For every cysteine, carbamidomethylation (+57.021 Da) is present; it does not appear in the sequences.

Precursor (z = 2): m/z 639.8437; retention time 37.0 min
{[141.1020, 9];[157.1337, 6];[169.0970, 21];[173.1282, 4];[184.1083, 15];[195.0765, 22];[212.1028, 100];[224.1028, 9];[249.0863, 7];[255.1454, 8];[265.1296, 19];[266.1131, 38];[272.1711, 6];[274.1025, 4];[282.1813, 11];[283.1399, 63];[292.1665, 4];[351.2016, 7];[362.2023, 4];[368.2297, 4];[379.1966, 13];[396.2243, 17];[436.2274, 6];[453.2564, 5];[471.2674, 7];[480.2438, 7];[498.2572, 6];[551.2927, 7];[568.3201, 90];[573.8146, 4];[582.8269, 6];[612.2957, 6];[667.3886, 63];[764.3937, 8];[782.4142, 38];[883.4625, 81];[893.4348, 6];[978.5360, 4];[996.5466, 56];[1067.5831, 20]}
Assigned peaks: 212.1028 -> b2 | 568.3201 -> y5 | 883.4625 -> y8 | 283.1399 -> b3 | 667.3886 -> y6 | 996.5466 -> y9 | 266.1131 -> b3-NH3 | 782.4142 -> y7 | 195.0765 -> b2-NH3 | 169.0970 -> internal PA | 1067.5831 -> y10 | 265.1296 -> b3-H2O | 396.2243 -> b4 | 184.1083 -> a2 | 379.1966 -> b4-NH3 | 282.1813 -> internal PAL | 141.1020 -> internal PA-CO | 255.1454 -> a3 | 551.2927 -> y5-NH3 | 480.2438 -> b5-NH3 | 471.2674 -> y4 | 272.1711 -> y2 | 612.2957 -> b6 | 498.2572 -> internal PALTD | 582.8269 -> y11^2+ | 453.2564 -> y4-H2O | 368.2297 -> a4 | 978.5360 -> y9-H2O | 573.8146 -> y11-H2O^2+
Proposed peptide: NPALTDVPAQRP
Certainty: firm
Formula: C55H91N17O18; Monoisotopic mass: 1277.6728 Da; Error: +0.0 ppm; Matched intensity: 92%; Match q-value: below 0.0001; From protein: Oxidoreductase, aldo/keto reductase family (MXAN_6482, Q1CYB9); Residues: 321-332; Order not fixed by the main ion series: A9-Q10, R11-P12

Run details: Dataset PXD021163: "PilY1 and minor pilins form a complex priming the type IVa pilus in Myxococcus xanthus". Organism of origin: Myxococcus xanthus DK 1622. Recorded for this sample: strain: DK1622 derivative. enzyme=trypsin. Which instrument? Q Exactive.